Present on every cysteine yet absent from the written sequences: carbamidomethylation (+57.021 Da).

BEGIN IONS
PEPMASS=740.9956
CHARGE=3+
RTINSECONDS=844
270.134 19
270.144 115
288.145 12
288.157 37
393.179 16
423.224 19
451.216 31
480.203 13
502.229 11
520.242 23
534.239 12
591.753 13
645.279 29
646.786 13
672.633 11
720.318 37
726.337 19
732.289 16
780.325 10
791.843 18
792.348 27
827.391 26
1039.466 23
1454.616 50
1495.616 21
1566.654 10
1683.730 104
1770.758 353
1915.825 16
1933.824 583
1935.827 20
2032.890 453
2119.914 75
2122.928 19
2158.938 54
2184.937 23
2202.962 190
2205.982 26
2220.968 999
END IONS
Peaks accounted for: y3 (393.179); y6 (726.337); y7 (827.391); y9 (1039.466); y9^2+ (520.242); y12 (1454.616); y13^2+ (791.843); y14 (1683.730); y15 (1770.758); y16 (1933.824); y16^3+ (645.279); y17 (2032.890); y18 (2119.914); b3 (288.157); b4 (451.216); b9^2+ (534.239); b10^2+ (591.753); b13 (1495.616); y16-H2O (1915.825); b3-H2O (270.144); a4 (423.224); prec (2220.968); YSTQ internal (480.203); y13^2+ 13C (792.348)
First choice: TSVYSTQYHDPDTGYIMDK (confident)
PTMs: none | Explained intensity: 87% | Bonds covered: 12 of 18 | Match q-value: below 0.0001 | Protein match: Uncharacterized protein (Amuc_0536, B2UP04) | Location: 228-246

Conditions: Sample origin: Akkermansia muciniphila ATCC BAA-835. Sample conditions: strain: ATCC BAA-835; treatment: monoculture; medium: BHI base medium; material: cell pellet; time: 24 h. Protein digestion was performed with trypsin. Measurements were performed with timsTOF Pro as the instrument.